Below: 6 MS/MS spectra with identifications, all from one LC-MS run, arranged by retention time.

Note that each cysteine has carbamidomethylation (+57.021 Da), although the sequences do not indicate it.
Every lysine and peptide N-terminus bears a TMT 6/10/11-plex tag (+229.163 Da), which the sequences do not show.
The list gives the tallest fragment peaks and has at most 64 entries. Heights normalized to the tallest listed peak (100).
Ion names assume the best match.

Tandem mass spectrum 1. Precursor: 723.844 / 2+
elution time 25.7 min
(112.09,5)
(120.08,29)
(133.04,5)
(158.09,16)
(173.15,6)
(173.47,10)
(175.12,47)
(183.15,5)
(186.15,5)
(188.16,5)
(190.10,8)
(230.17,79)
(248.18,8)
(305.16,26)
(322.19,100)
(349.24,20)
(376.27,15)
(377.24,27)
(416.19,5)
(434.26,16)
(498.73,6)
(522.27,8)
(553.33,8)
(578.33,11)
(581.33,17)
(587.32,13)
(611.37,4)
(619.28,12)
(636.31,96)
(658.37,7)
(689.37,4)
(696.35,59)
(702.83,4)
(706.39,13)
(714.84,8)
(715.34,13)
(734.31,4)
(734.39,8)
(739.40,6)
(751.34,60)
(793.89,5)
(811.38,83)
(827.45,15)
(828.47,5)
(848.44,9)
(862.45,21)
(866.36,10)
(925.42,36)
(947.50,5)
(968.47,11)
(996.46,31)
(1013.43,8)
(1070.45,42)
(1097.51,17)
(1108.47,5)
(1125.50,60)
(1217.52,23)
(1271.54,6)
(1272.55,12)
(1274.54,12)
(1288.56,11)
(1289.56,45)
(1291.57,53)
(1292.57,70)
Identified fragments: {"y1 +R": 175.12, "y2 +F": 322.19, "y4 +AE": 522.27, "y5 +N": 636.31, "y6 +D": 751.34, "y7 +D": 866.36, "y8 +F": 1013.43, "y9 +G": 1070.45, "b1 +F": 377.24, "b2 +G": 434.26, "b3 +F": 581.33, "b4 +D": 696.35, "b5 +D": 811.38, "b6 +N": 925.42, "b7 +A": 996.46, "b8 +E": 1125.50, "y1-NH3": 158.09, "y2-NH3": 305.16, "y5-NH3": 619.28, "y6-NH3": 734.31, "b8-NH3": 1108.47, "a1": 349.24, "a3": 553.33, "a7": 968.47, "a8": 1097.51, "parent-H2O 2+": 714.84, "parent-NH3 2+": 715.34, "imm. R-NH3": 112.09, "imm. F": 120.08, "whole tag": 230.17}
Ranking:
#1 FGFDDNAEFR - 0.99
Calculated monoisotopic mass: 1445.6778 Da; Species: Chaetomium thermophilum

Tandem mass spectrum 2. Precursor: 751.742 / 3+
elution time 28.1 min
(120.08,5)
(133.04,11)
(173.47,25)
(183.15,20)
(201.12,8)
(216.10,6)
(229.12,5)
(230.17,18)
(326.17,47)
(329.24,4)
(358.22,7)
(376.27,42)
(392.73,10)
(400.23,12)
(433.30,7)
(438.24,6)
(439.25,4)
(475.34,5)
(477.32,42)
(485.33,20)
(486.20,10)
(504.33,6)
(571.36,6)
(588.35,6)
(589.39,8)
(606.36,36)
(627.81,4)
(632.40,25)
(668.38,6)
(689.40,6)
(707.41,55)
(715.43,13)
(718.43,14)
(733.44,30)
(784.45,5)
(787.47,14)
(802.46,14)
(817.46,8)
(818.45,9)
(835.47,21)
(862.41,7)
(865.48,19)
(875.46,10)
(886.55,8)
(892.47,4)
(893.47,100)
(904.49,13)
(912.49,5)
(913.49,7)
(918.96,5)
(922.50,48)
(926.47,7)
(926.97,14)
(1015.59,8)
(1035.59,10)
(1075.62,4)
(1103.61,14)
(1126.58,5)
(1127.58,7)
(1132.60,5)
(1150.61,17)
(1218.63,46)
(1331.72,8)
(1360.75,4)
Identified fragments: {"y1 +K": 376.27, "y2 +T": 477.32, "y3 +E": 606.36, "y4 +T": 707.41, "y5 +Q": 835.47, "y6 +S": 922.50, "y7 +I": 1035.59, "y8 +D": 1150.61, "y10 +PI": 1360.75, "b1 +V": 329.24, "b3 +GV": 485.33, "b4 +F": 632.40, "b5 +T": 733.44, "b6 +C": 893.47, "b8 +PI": 1103.61, "b9 +D": 1218.63, "b10 +I": 1331.72, "y3-H2O": 588.35, "y4-H2O": 689.40, "y5-H2O": 817.46, "y5-NH3": 818.45, "y6-H2O": 904.49, "y8-H2O": 1132.60, "b5-H2O": 715.43, "b6-H2O": 875.46, "a6": 865.48, "a8": 1075.62, "internal IS": 201.12, "internal SQ": 216.10, "internal ID": 229.12, "internal PID": 326.17, "internal PIDI": 439.25, "internal CPID": 486.20, "imm. F": 120.08, "imm. C(cam)": 133.04, "whole tag": 230.17}
Ranking:
#1 VGVFTCPIDISQTETK - 0.99
Calculated monoisotopic mass: 2252.2128 Da; Species: Chaetomium thermophilum
Probable second peptide in the scan: IDLPDEVDLNTQYEK [z=3] - b3 571.36, y3 668.38, b6 912.49, b8 1126.58

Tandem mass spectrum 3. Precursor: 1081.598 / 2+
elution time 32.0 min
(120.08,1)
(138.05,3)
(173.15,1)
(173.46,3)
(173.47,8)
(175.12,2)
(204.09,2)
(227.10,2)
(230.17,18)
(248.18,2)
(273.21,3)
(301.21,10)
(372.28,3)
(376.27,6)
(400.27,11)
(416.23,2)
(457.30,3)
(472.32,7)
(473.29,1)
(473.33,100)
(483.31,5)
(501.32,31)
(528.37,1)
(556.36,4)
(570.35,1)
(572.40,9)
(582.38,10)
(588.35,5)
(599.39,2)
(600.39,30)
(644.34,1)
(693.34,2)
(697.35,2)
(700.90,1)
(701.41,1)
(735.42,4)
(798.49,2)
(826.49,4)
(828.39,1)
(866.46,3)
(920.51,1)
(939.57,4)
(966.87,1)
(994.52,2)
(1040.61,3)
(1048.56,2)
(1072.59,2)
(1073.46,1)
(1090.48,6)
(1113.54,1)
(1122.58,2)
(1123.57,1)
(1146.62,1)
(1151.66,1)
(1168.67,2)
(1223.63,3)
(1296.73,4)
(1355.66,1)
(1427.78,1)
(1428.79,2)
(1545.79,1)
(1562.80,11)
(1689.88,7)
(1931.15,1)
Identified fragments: {"y1 +K": 376.27, "y2 +P": 473.33, "y3 +D": 588.35, "y4 +F": 735.42, "y5 +M": 866.46, "y6 +Q": 994.52, "y7 +Q": 1122.58, "y8 +T": 1223.63, "y11 +PEL": 1562.80, "b1 +A": 301.21, "b2 +V": 400.27, "b3 +T": 501.32, "b4 +V": 600.39, "b6 +PE": 826.49, "b7 +L": 939.57, "b8 +T": 1040.61, "b9 +Q": 1168.67, "b10 +Q": 1296.73, "b11 +M": 1427.78, "b13 +FD": 1689.88, "y3-H2O": 570.35, "y11-NH3": 1545.79, "b3-H2O": 483.31, "b4-H2O": 582.38, "a1": 273.21, "a2": 372.28, "a4": 572.40, "a6": 798.49, "parent-H2O 2+": 1072.59, "internal PE": 227.10, "internal PELTQQ": 697.35, "imm. F": 120.08, "whole tag": 230.17, "b11 isotope": 1428.79}
Ranking:
#1 AVTVPELTQQMFDPK - 0.99
Calculated monoisotopic mass: 2161.1859 Da; Species: Chaetomium thermophilum

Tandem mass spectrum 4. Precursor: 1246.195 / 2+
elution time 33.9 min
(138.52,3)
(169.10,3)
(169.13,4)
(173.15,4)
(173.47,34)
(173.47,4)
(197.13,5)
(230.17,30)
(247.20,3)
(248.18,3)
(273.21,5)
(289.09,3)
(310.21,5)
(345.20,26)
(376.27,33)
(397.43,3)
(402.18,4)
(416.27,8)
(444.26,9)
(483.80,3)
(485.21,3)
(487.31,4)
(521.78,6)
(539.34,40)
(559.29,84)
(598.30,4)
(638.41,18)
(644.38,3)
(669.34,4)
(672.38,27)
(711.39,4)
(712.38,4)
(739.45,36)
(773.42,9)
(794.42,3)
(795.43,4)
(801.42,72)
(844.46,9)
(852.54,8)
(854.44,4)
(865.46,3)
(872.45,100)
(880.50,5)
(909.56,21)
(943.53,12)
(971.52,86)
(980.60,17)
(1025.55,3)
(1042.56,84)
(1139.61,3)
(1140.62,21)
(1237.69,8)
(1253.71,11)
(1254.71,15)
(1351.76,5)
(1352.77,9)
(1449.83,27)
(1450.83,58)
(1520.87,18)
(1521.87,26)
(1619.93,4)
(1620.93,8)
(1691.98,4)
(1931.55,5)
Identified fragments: {"y1 +K": 376.27, "y2 +Y": 539.34, "y3 +V": 638.41, "y4 +T": 739.45, "y5 +I": 852.54, "y6 +G": 909.56, "y7 +A": 980.60, "y8 +C": 1140.62, "y9 +L": 1253.71, "y10 +V": 1352.77, "y11 +P": 1449.83, "y12 +A": 1520.87, "y13 +V": 1619.93, "b1 +D": 345.20, "b2 +V": 444.26, "b3 +D": 559.29, "b4 +L": 672.38, "b5 +E": 801.42, "b6 +A": 872.45, "b7 +V": 971.52, "b8 +A": 1042.56, "b9 +P": 1139.61, "b11 +VL": 1351.76, "b6-H2O": 854.44, "a2": 416.27, "a4": 644.38, "a5": 773.42, "a6": 844.46, "a7": 943.53, "parent-NH3 2+": 1237.69, "internal AP": 169.10, "internal PV-CO": 169.13, "internal PV": 197.13, "internal CAG": 289.09, "internal PVL": 310.21, "internal LCAG": 402.18, "internal PVLCAG": 598.30, "whole tag": 230.17, "y9 isotope": 1254.71, "y12 isotope": 1521.87}
Ranking:
#1 DVDLEAVAPVLCAGITVYK - 0.99
Calculated monoisotopic mass: 2490.3809 Da; Species: Chaetomium thermophilum

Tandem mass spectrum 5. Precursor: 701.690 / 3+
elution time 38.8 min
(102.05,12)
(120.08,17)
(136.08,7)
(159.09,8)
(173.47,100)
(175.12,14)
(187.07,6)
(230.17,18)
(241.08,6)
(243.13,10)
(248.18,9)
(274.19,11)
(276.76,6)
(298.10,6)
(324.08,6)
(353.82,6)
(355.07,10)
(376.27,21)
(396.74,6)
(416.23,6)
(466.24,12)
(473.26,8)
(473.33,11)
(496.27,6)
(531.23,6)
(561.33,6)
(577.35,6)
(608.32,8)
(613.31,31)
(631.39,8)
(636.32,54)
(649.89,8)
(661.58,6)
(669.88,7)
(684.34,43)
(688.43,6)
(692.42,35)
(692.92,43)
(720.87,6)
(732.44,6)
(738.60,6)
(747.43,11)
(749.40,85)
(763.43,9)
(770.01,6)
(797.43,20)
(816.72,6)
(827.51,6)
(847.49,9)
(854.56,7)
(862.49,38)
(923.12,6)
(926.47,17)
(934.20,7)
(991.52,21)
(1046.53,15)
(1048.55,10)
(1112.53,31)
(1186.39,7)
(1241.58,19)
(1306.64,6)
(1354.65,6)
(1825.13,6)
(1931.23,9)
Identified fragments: {"y1 +R": 175.12, "y3 +YQ": 466.24, "y4 +F": 613.31, "y5 +A": 684.34, "y6 +L": 797.43, "y7 +E": 926.47, "y9 +GE": 1112.53, "y10 +E": 1241.58, "y11 +L": 1354.65, "b2 +AD": 416.23, "b3 +G": 473.26, "b4 +Y": 636.32, "b5 +I": 749.40, "b6 +L": 862.49, "b7 +E": 991.52, "b8 +G": 1048.55, "b10 +EE": 1306.64, "a4": 608.32, "internal EG": 187.07, "internal LE": 243.13, "imm. E": 102.05, "imm. F": 120.08, "imm. Y": 136.08, "whole tag": 230.17}
Ranking:
#1 ADGYILEGEELAFYQR - 0.99
Calculated monoisotopic mass: 2102.0523 Da; Species: Chaetomium thermophilum

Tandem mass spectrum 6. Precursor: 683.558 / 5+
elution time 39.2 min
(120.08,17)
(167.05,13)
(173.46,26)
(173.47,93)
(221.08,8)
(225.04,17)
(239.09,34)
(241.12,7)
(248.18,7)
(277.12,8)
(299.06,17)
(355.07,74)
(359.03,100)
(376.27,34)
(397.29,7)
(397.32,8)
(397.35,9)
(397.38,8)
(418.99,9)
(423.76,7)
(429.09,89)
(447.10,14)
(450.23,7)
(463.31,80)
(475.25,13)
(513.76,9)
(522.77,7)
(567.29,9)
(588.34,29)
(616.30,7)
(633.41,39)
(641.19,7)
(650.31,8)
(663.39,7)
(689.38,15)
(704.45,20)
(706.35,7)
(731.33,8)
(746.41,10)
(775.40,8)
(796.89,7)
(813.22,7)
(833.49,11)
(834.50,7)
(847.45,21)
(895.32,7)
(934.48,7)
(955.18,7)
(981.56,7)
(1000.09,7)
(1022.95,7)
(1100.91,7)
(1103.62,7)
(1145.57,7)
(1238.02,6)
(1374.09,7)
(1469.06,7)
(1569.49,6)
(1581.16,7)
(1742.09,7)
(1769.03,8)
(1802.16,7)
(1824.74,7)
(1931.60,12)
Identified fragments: {"y1 +K": 376.27, "y2 +S": 463.31, "y4 +GI": 633.41, "y5 +A": 704.45, "y6 +E": 833.49, "y12 2+": 706.35, "b2 +NM": 475.25, "b3 +I": 588.34, "b4 +T": 689.38, "b5 +G": 746.41, "b6 +T": 847.45, "b7 +S": 934.48, "imm. F": 120.08}
Ranking:
#1 NMITGTSQADCAILIIASGTGEFEAGISK - 0.90
Calculated monoisotopic mass: 3412.7624 Da; Species: Chaetomium thermophilum

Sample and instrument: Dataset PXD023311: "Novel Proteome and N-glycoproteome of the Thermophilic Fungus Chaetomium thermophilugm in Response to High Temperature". Sample source (organism): Thermochaetoides thermophila. Experimental condition: strain: CGMCC 3.17990; material: mycelium; medium: CCM medium; time: 3 days growth; temperature: 30, 50 and 55 °C mixed in one TMT set; fraction: 8. Peptides were produced with trypsin as the protease. The mass spectrometer used was Q Exactive Plus, with HCD as the fragmentation method.